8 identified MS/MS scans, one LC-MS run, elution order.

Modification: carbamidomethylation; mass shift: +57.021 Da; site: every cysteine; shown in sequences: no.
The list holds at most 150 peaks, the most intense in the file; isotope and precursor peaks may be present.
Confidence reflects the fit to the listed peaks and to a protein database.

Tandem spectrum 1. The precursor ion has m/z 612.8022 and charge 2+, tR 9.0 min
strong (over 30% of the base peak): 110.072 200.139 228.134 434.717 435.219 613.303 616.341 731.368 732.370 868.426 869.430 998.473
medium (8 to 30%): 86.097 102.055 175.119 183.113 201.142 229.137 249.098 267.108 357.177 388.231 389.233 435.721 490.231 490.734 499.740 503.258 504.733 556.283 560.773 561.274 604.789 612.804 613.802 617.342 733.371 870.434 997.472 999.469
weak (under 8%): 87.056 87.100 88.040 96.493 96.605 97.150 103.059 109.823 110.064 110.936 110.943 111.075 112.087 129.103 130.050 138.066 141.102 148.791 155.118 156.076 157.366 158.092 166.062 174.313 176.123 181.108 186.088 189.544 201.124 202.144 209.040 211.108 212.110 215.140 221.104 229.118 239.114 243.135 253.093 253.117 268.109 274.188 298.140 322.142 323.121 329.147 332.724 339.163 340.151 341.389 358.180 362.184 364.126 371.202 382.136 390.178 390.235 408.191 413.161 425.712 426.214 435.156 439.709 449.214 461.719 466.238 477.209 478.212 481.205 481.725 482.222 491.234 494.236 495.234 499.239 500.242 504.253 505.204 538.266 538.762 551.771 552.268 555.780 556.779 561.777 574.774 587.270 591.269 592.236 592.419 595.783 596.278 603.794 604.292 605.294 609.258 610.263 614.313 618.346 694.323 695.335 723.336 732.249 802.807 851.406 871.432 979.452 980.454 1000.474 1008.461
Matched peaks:
  200.139 a2
  110.072 immonium H
  731.368 y6
  732.370 y6 M+1
  434.717 y7^2
  228.134 b2
  868.426 y7
  616.341 y5
  388.231 y3
  86.097 immonium L/I
  997.472 y8
  175.119 y1
  201.142 a2 M+1
  102.055 immonium E
  617.342 y5 M+1
  503.258 y4
  357.177 b3
  249.098 int(EH-H2O)
  612.804 precursor^2
  389.233 y3 M+1
  490.231 y8-H2O^2
  267.108 int(EH)
  229.137 b2 M+1
  733.371 y6 M+2
  253.093 int(HD)
  604.292 precursor-NH3^2
  211.108 b2-NH3
  499.239 y8^2
  111.075 immonium H M+1
  364.126 int(EHD-H2O)
  382.136 int(EHD)
  358.180 b3 M+1
  274.188 y2
  618.346 y5 M+2
  158.092 y1-NH3
  609.258 b5
  87.056 a1
  477.209 b4-NH3
  851.406 y7-NH3
  201.124 int(DL-CO)
  88.040 immonium D
  555.780 y9^2
  112.087 immonium R-NH3
  87.100 immonium L/I M+1
  979.452 y8-H2O
  202.144 a2 M+2
  494.236 b4
  592.236 b5-NH3
  229.118 int(DL)
  340.151 b3-NH3
  239.114 int(EH-CO)
  243.135 int(LE)
  215.140 int(LE-CO)
  481.205 int(HDLD)
  425.712 y7-H2O^2
  339.163 b3-H2O
  329.147 int(DNV)
  371.202 y3-NH3
  212.110 b2-NH3 M+1
  176.123 y1 M+1
  603.794 precursor-H2O^2
  103.059 immonium E M+1
  466.238 a4
  268.109 int(EH) M+1
  390.235 y3 M+2
Proposed sequence: NLEHDLDNVR
How sure: secure, 99%
Mods: none; Calculated monoisotopic mass: 1223.5895 Da; Matched intensity: 58%; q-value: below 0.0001; Measured neutral mass: 1223.590 Da

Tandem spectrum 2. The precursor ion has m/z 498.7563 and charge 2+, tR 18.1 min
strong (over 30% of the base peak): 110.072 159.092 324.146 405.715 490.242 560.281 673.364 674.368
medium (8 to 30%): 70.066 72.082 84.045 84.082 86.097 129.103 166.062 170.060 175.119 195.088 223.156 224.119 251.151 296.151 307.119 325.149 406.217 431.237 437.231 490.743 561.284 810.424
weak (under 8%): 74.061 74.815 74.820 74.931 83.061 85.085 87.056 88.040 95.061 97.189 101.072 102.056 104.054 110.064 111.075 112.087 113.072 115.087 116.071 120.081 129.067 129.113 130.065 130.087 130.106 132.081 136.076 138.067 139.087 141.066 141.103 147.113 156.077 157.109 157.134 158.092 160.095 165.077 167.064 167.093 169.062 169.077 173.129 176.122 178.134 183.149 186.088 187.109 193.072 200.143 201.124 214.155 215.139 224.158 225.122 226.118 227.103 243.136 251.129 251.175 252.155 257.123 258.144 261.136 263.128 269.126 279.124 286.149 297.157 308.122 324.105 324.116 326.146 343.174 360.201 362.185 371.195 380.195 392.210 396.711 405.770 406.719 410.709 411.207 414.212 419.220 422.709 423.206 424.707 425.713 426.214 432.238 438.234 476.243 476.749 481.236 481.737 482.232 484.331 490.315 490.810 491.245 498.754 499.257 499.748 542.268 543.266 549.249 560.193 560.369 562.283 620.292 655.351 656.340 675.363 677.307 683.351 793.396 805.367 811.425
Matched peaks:
  673.364 y6
  324.146 b2
  405.715 y7^2
  490.242 precursor-NH3^2
  110.072 immonium H
  560.281 y5
  159.092 immonium W
  674.368 y6 M+1
  431.237 y4
  175.119 y1
  490.743 precursor-NH3^2 M+1
  406.217 y7^2 M+1
  86.097 immonium L/I
  251.151 int(HL)
  223.156 int(HL-CO)
  810.424 y7
  561.284 y5 M+1
  296.151 a2
  325.149 b2 M+1
  437.231 b3
  84.045 immonium E-H2O
  101.072 immonium Q
  360.201 y3
  158.092 y1-NH3
  112.087 immonium R-NH3
  498.754 precursor^2
  432.238 y4 M+1
  542.268 y5-H2O
  186.088 int(GQ)
  160.095 immonium W M+1
  499.257 precursor^2 M+1
  811.425 y7 M+1
  491.245 precursor-NH3^2 M+2
  343.174 y3-NH3
  225.122 int(LE-H2O)
  656.340 y6-NH3
  414.212 y4-NH3
  396.711 y7-H2O^2
  102.056 immonium E
  362.185 int(HLE-H2O)
  406.719 y7^2 M+2
  129.067 int(AG)
  438.234 b3 M+1
  252.155 int(HL) M+1
  286.149 y2-NH3
  419.220 b3-H2O
  111.075 immonium H M+1
  793.396 y7-NH3
  257.123 int(AGQ)
  243.136 int(LE)
  224.158 int(HL-CO) M+1
  129.113 immonium R
  655.351 y6-H2O
  157.109 y1-H2O
  380.195 int(HLE)
  805.367 b7-NH3
  562.283 y5 M+2
  215.139 int(LE-CO)
  371.195 int(LEAG)
  297.157 a2 M+1
  176.122 y1 M+1
Proposed sequence: WHLEAGQR
How sure: secure, 99%
Mods: none; Calculated monoisotopic mass: 995.4937 Da; Matched intensity: 70%; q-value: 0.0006; Measured neutral mass: 995.498 Da

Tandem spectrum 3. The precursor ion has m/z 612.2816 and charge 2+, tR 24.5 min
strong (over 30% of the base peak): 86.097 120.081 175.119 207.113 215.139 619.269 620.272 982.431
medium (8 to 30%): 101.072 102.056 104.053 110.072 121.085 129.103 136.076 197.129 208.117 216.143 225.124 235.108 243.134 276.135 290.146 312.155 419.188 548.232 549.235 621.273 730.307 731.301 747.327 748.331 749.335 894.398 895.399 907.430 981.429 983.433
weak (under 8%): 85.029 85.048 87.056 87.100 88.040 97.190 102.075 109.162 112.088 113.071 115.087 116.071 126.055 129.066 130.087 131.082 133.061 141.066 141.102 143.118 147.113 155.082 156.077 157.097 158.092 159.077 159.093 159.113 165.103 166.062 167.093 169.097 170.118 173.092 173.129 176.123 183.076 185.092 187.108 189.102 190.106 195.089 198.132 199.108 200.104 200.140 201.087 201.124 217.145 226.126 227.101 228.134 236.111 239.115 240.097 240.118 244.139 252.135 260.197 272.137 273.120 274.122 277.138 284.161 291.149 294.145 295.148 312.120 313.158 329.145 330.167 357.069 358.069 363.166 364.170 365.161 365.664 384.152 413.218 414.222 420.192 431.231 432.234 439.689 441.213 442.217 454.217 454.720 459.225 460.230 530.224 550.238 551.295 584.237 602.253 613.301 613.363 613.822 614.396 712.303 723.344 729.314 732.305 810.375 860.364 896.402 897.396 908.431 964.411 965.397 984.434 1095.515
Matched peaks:
  215.139 a2
  120.081 immonium F
  86.097 immonium L/I
  619.269 y5
  175.119 y1
  207.113 int(SF-CO)
  290.146 y2
  216.143 a2 M+1
  101.072 immonium Q
  243.134 b2
  747.327 y6
  730.307 y6-NH3
  312.155 b3-H2O
  102.056 a1
  981.429 y8
  225.124 b2-H2O
  121.085 immonium F M+1
  548.232 y4
  419.188 y3
  208.117 int(SF-CO) M+1
  235.108 int(SF)
  276.135 int(FQ)
  894.398 y7
  244.139 b2 M+1
  176.123 y1 M+1
  420.192 y3 M+1
  313.158 b3-H2O M+1
  291.149 y2 M+1
  158.092 y1-NH3
  729.314 y6-H2O
  226.126 b2-H2O M+1
  363.166 int(SFQ)
  112.088 immonium R-NH3
  87.100 immonium L/I M+1
  365.161 y6-H2O^2
  201.124 int(LS)
  236.111 int(SF) M+1
  173.129 int(LS-CO)
  330.167 b3
  272.137 y2-H2O
  217.145 a2 M+2
  964.411 y8-NH3
  277.138 int(FQ) M+1
  273.120 y2-NH3
  459.225 b4-H2O
  200.104 int(QA)
  201.087 int(AE)
  364.170 int(SFQ) M+1
  530.224 y4-H2O
  183.076 int(AE-H2O)
  329.145 int(QAE)
  173.092 int(AE-CO)
  88.040 immonium D
  102.075 immonium Q M+1
Proposed sequence: ELSFQAEEDR
How sure: secure, 99%
Mods: none; Calculated monoisotopic mass: 1222.5466 Da; Matched intensity: 57%; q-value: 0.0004; Measured neutral mass: 1222.549 Da

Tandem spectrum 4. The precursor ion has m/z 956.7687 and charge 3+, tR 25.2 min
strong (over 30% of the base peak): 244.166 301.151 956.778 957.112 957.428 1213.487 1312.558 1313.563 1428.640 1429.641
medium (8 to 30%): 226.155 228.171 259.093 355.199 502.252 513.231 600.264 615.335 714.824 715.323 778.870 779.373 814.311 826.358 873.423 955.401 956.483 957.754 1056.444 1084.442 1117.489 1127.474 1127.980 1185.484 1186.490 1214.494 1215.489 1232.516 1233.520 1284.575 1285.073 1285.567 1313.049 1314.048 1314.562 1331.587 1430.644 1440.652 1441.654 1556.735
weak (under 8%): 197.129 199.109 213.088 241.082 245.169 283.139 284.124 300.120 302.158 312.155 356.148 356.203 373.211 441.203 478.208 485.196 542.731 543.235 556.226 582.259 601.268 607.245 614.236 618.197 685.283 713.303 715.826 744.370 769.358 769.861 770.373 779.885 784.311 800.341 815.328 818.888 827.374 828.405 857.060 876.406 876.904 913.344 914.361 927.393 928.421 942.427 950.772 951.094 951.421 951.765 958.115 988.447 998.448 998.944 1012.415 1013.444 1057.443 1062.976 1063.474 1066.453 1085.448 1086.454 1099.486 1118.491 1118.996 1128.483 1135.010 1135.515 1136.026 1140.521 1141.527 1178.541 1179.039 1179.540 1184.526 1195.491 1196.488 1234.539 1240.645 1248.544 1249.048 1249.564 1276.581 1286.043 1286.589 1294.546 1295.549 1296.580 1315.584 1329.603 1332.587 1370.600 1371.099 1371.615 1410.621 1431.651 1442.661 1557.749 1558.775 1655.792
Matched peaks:
  1428.640 y12
  244.166 y2
  1429.641 y12 M+1
  1312.558 b12
  1313.563 b12 M+1
  301.151 b3
  1213.487 b11
  1284.575 y22^2
  714.824 y12^2
  1214.494 b11 M+1
  1285.073 y22^2 M+1
  1430.644 y12 M+2
  1232.516 y10
  1285.567 y22^2 M+2
  1440.652 b13
  1185.484 a11
  355.199 y3-H2O
  1314.562 b12 M+2
  513.231 b5
  1084.442 b10
  715.323 y12^2 M+1
  778.870 y13^2
  600.264 b6
  1441.654 b13 M+1
  1233.520 y10 M+1
  1117.489 y9
  779.373 y13^2 M+1
  502.252 y4
  226.155 y2-H2O
  615.335 y5
  1331.587 y11
  1186.490 a11 M+1
  1556.735 y13
  1127.474 b20^2
  826.358 b8
  1056.444 a10
  259.093 int(EE)
  1215.489 b11 M+2
  228.171 int(VK)
  1127.980 b20^2 M+1
  873.423 y7
  1085.448 b10 M+1
  1135.515 y19^2 M+1
  1557.749 y13 M+1
  556.226 int(PVDED)
  1118.491 y9 M+1
  1178.541 y20^2
  715.826 y12^2 M+2
  988.447 y8
  1294.546 b12-H2O
  245.169 y2 M+1
  769.861 y13-H2O^2
  1179.039 y20^2 M+1
  713.303 int(PEEEEV)
  1371.099 y24^2 M+1
  1179.540 y20^2 M+2
  312.155 int(PVD)
  951.094 precursor-NH3^3
  1128.483 b20^2 M+2
  197.129 int(PV)
  607.245 b11^2
  1332.587 y11 M+1
  373.211 y3
  1135.010 y19^2
  284.124 b3-NH3
  876.406 b16^2
  876.904 b16^2 M+1
  1295.549 b12-H2O M+1
  744.370 y6
  951.421 precursor-NH3^3 M+1
  998.944 b18^2 M+1
  302.158 b3 M+1
  241.082 int(EE-H2O)
  1442.661 b13 M+2
  1370.600 y24^2
  1136.026 y19^2 M+2
  1410.621 y12-H2O
  1431.651 y12 M+3
  1057.443 a10 M+1
  1249.048 b22^2 M+1
  818.888 b15^2
  769.358 b14^2
  1655.792 y14
  1248.544 b22^2
  283.139 b3-H2O
  601.268 b6 M+1
  582.259 b6-H2O
  998.448 b18^2
  542.731 b10^2
  478.208 b9^2
  300.120 int(PDS)
  828.405 y14^2
  1086.454 b10 M+2
  543.235 b10^2 M+1
  356.148 int(PEE)
  356.203 y3-H2O M+1
  213.088 int(DP)
  1099.486 y9-H2O
  950.772 precursor-H2O^3
Proposed sequence: KGDPDSPEEEEVKPVDEDEELEEPK
How sure: secure, 99%
Mods: none; Calculated monoisotopic mass: 2867.2720 Da; Matched intensity: 73%; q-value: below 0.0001; Measured neutral mass: 2867.284 Da

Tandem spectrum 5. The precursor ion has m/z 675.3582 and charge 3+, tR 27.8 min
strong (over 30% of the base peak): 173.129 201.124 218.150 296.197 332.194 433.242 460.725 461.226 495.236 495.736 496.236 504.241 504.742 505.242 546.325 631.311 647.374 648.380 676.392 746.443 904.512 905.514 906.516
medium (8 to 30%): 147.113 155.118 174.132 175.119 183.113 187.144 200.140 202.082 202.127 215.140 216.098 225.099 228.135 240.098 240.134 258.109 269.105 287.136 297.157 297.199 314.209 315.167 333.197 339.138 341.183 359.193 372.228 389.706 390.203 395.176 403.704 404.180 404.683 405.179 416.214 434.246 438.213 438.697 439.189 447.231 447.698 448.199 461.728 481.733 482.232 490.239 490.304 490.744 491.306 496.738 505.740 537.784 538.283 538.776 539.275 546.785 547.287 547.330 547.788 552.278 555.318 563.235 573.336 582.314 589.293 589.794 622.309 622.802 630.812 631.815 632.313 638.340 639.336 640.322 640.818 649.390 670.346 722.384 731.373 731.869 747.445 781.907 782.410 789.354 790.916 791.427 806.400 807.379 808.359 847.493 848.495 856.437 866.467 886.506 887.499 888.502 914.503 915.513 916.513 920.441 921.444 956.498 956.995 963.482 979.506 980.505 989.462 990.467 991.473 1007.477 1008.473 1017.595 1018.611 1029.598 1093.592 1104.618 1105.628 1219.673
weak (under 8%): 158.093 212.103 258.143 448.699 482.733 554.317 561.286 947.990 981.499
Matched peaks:
  904.512 y9
  905.514 y9 M+1
  504.742 b9^2 M+1
  647.374 y6
  173.129 a2
  504.241 b9^2
  433.242 y4
  201.124 b2
  648.380 y6 M+1
  495.236 b9-H2O^2
  296.197 b3-H2O
  332.194 y3
  460.725 b8^2
  546.325 y5
  906.516 y9 M+2
  505.242 b9^2 M+2
  218.150 y2
  746.443 y7
  747.445 y7 M+1
  147.113 y1
  315.167 y3-NH3
  434.246 y4 M+1
  225.099 int(HS)
  314.209 b3
  847.493 y8
  416.214 y4-NH3
  848.495 y8 M+1
  215.140 int(TL)
  216.098 int(TN)
  886.506 y9-H2O
  187.144 int(TL-CO)
  505.740 b9^2 M+3
  630.812 b12-H2O^2
  297.199 b3-H2O M+1
  183.113 b2-H2O
  989.462 b9-H2O
  1007.477 b9
  781.907 y15-NH3^2
  582.314 b5
  547.330 y5 M+1
  287.136 int(TNA)
  174.132 a2 M+1
  589.293 b11^2
  920.441 b8
  200.140 y2-H2O
  333.197 y3 M+1
  1017.595 y10
  240.134 int(SIG-H2O)
  202.082 int(NS)
  921.444 b8 M+1
  269.105 int(MH)
  202.127 b2 M+1
  359.193 int(SIGT)
  1105.628 y11 M+1
  403.704 b7^2
  1104.618 y11
  782.410 y15-NH3^2 M+1
  806.400 b7
  258.143 int(SIG)
  554.317 a5
Proposed sequence: LSLMHSHNSIGTVTLTNAK
How sure: secure, 99%
Mods: none; Calculated monoisotopic mass: 2023.0521 Da; Matched intensity: 56%; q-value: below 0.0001; Measured neutral mass: 2023.053 Da

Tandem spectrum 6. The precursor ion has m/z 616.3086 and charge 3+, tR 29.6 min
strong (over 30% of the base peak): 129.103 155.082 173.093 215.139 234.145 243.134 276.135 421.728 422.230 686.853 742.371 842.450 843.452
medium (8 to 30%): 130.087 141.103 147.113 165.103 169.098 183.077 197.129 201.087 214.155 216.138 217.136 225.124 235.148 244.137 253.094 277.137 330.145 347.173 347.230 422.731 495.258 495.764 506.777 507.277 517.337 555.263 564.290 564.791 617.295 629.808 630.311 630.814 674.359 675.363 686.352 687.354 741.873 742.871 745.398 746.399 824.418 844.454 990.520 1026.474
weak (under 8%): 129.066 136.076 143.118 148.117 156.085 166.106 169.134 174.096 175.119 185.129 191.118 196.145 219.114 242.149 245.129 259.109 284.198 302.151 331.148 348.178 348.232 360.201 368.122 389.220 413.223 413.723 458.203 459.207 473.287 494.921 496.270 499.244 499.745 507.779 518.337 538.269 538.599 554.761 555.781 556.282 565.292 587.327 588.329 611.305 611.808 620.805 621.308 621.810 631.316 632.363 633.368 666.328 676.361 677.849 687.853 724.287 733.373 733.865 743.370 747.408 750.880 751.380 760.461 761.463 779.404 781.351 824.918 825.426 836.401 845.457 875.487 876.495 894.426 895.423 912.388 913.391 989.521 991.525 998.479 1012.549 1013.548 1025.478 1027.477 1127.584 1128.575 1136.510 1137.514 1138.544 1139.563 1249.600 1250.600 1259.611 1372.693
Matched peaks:
  234.145 y2
  173.093 a2
  129.103 y1-H2O
  147.113 y1
  201.087 b2
  216.138 y2-H2O
  183.077 b2-H2O
  347.230 y3
  130.087 y1-NH3
  741.873 y13-NH3^2
  347.173 int(AFQ)
  506.777 y9^2
  330.145 b3-H2O
  235.148 y2 M+1
  517.337 y5
  686.352 y12^2
  564.791 y10^2 M+1
  564.290 y10^2
  629.808 y11^2
  876.495 y8 M+1
  875.487 y8
  458.203 b4-H2O
  1013.548 y9 M+1
  555.781 y10-NH3^2
  174.096 a2 M+1
  760.461 y7
  348.232 y3 M+1
  518.337 y5 M+1
  632.363 y6
  1012.549 y9
  348.178 int(AFQ) M+1
  565.292 y10^2 M+2
  761.463 y7 M+1
  331.148 b3-H2O M+1
  389.220 int(FQL)
  368.122 int(DHD)
  556.282 y10-NH3^2 M+1
  284.198 int(GII)
  633.368 y6 M+1
  620.805 y11-H2O^2
  148.117 y1 M+1
  459.207 b4-H2O M+1
Proposed sequence: EAFQLMDHDKDGIISK
How sure: secure, 99%
Mods: none; Calculated monoisotopic mass: 1845.8931 Da; Matched intensity: 28%; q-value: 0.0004; Measured neutral mass: 1845.904 Da

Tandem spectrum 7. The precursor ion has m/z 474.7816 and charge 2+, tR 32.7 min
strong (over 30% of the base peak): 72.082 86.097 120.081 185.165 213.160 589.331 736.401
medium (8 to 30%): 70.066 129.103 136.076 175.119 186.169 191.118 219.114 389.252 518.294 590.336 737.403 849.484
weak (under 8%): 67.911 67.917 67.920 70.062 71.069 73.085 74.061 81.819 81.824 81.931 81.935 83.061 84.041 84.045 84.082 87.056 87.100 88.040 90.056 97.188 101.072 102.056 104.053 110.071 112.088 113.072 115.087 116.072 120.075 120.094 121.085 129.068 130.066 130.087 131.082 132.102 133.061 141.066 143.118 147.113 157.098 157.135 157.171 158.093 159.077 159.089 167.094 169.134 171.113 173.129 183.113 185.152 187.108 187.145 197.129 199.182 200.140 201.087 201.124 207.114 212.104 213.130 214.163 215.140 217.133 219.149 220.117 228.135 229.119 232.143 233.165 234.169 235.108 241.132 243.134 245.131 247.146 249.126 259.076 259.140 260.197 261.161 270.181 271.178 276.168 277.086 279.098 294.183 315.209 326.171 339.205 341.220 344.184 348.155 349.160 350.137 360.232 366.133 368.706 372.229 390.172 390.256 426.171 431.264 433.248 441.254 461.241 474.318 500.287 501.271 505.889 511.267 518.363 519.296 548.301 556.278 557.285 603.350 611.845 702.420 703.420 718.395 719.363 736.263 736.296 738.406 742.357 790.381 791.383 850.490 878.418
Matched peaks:
  86.097 immonium L/I
  72.082 immonium V
  185.165 a2
  736.401 y6
  120.081 immonium F
  213.160 b2
  589.331 y5
  737.403 y6 M+1
  175.119 y1
  518.294 y4
  849.484 y7
  389.252 y3
  219.114 int(FA)
  186.169 a2 M+1
  191.118 int(FA-CO)
  590.336 y5 M+1
  233.165 int(LF-CO)
  348.155 int(FAE)
  87.100 immonium L/I M+1
  259.140 y2-NH3
  850.490 y7 M+1
  102.056 immonium E
  276.168 y2
  197.129 int(IT-H2O)
  201.087 int(AE)
  121.085 immonium F M+1
  84.045 immonium E-H2O
  74.061 immonium T
  519.296 y4 M+1
  214.163 b2 M+1
  158.093 y1-NH3
  73.085 immonium V M+1
  738.406 y6 M+2
  372.229 y3-NH3
  215.140 int(IT)
  261.161 int(LF)
  112.088 immonium R-NH3
  360.232 b3
  500.287 y4-H2O
  461.241 int(LFAE)
  390.256 y3 M+1
  349.160 int(FAE) M+1
  718.395 y6-H2O
  234.169 int(LF-CO) M+1
  187.145 int(IT-CO)
  243.134 int(EI)
  368.706 y6^2
  501.271 y4-NH3
  326.171 int(EIT-H2O)
  220.117 int(FA) M+1
  431.264 b4
  344.184 int(EIT)
Proposed sequence: VLFAEITR
How sure: secure, 99%
Mods: none; Calculated monoisotopic mass: 947.5440 Da; Matched intensity: 77%; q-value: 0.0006; Measured neutral mass: 947.549 Da

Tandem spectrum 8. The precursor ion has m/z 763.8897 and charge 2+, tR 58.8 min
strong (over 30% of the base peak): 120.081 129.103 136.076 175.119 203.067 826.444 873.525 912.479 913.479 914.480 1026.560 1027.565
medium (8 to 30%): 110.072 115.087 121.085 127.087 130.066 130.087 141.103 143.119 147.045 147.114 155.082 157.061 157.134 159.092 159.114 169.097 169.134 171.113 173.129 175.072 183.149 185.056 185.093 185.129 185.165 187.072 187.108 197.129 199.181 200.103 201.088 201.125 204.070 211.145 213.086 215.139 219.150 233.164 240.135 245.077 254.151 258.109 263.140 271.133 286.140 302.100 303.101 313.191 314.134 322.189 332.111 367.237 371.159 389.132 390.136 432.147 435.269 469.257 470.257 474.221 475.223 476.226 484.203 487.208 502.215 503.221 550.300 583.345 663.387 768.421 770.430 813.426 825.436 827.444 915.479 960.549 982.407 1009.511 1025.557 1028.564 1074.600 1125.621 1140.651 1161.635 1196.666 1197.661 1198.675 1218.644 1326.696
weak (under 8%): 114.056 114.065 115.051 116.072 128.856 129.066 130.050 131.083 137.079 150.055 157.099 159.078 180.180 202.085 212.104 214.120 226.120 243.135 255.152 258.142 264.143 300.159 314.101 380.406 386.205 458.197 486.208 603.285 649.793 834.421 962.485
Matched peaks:
  120.081 immonium F
  203.067 b2
  175.119 y1
  912.479 y7
  389.132 b4
  474.221 a5
  204.070 b2 M+1
  175.072 a2
  302.100 int(DEG)
  1025.557 y8
  159.092 immonium W
  332.111 b3
  322.189 y2
  502.215 b5
  185.056 b2-H2O
  484.203 b5-H2O
  825.436 y6
  768.421 y5
  469.257 y3
  121.085 immonium F M+1
  314.101 b3-H2O
Proposed sequence: SDEGLISGWLFFR
How sure: secure, 99%
Mods: none; Calculated monoisotopic mass: 1525.7565 Da; Matched intensity: 21%; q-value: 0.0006; Measured neutral mass: 1525.765 Da

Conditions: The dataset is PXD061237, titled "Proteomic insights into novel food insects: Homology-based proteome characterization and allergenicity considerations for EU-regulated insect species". Six edible insect species were profiled by nanoflow LC-MS/MS to build homology-based protein databases and detect allergens. The design compares species rather than treatments. Sample conditions: material: dried whole insect powder. The enzyme used for digestion was trypsin. Acquired on Q Exactive HF.